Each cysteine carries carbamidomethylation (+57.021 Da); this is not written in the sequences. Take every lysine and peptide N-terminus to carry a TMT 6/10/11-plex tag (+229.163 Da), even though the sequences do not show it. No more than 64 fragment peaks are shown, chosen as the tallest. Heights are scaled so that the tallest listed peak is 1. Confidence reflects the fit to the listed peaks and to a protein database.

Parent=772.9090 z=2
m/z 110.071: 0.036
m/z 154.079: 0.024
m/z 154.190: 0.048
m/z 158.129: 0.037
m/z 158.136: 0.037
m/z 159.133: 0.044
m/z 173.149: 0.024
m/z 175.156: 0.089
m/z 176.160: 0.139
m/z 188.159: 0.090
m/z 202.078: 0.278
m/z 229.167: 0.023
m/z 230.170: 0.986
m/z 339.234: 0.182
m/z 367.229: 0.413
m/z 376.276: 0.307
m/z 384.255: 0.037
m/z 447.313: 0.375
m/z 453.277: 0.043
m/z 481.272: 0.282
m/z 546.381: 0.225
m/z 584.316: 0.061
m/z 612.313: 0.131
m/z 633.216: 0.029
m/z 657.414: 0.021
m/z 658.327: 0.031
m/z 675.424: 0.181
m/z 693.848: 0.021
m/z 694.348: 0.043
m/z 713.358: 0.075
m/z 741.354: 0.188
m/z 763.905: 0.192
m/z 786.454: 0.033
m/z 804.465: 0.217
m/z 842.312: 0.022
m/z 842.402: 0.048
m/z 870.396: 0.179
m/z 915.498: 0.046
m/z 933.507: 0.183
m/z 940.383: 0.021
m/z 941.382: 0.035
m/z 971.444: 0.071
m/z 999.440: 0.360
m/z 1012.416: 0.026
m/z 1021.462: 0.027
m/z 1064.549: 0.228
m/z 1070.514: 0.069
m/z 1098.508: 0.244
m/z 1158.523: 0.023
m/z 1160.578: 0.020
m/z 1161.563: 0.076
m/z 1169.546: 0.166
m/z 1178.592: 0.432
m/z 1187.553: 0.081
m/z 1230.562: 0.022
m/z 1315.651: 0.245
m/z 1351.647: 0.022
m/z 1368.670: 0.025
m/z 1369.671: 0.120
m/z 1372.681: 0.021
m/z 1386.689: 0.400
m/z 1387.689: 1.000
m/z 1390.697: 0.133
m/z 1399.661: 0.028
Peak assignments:
mz,ion
230.170,intact tag
1178.592,y8
367.229,b1
447.313,y2
999.440,b6
376.276,y1
481.272,b2
1098.508,b7
1064.549,y7
546.381,y3
804.465,y5
763.905,precursor-H2O 2+
741.354,b4
933.507,y6
339.234,a1
675.424,y4
870.396,b5
1169.546,b8
612.313,b3
1161.563,y8-NH3
713.358,a4
971.444,a6
1070.514,a7
584.316,a3
842.402,a5
915.498,y6-H2O
453.277,a2
110.071,imm. H
786.454,y5-H2O
657.414,y4-H2O
1160.578,y8-H2O
Top hit: HNMEEEVAK - secure
Calculated monoisotopic mass: 1543.8070 Da; Error: -2.3 ppm; Bonds covered: 8 of 8; Order taken from the database: none

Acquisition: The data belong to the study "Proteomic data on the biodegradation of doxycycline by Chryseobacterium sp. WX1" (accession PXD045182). The material is from Chryseobacterium sp. P567. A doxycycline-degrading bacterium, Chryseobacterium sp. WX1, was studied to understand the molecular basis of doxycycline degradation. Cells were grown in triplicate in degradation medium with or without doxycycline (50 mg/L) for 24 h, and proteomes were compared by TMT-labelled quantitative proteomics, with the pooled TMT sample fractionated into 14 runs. Sample conditions: strain: WX1; material: cells; time: 24 h; medium: doxycycline degradation medium. The proteins underwent trypsin digestion. Tandem mass spectra were obtained on Orbitrap Exploris 480 by means of HCD fragmentation.